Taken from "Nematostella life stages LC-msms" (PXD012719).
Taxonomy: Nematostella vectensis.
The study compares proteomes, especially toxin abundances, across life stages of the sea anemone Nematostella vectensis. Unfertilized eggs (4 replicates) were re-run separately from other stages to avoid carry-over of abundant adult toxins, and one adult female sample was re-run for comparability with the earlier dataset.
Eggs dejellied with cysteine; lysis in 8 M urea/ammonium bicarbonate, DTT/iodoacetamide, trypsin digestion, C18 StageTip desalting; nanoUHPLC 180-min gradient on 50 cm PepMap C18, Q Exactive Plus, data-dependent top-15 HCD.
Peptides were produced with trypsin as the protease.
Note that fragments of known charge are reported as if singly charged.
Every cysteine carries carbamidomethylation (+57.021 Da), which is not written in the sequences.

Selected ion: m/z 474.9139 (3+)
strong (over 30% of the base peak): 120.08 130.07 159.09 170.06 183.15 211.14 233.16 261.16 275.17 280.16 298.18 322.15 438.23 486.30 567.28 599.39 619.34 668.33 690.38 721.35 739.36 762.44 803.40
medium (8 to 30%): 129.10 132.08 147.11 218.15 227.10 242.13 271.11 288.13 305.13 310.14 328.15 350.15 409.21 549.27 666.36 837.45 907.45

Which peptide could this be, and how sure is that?
1. WTPLSVATEYGAK (confident, 99%)

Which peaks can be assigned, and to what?
- y1-H2O, 129.10
- y1, 147.11
- immonium W, 159.09
- y2, 218.15
- y3, 275.17
- PLS-H2O internal, 280.16
- b2, 288.13
- PLS internal, 298.18
- y4, 438.23
- y5-H2O, 549.27
- y5, 567.28
- b6-H2O, 666.36
- y6, 668.33
- y7-H2O, 721.35
- y7, 739.36
- y9-H2O, 907.45

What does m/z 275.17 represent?
m/z 275.17 corresponds to y3, i.e. the last 3 residues (GAK), charge 1+.

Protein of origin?
Amidohydrolase 3 domain-containing protein (NEMVEDRAFT_v1g202708, A7RVE1), residues 435 to 447; it is shared, with other genes numbering 2.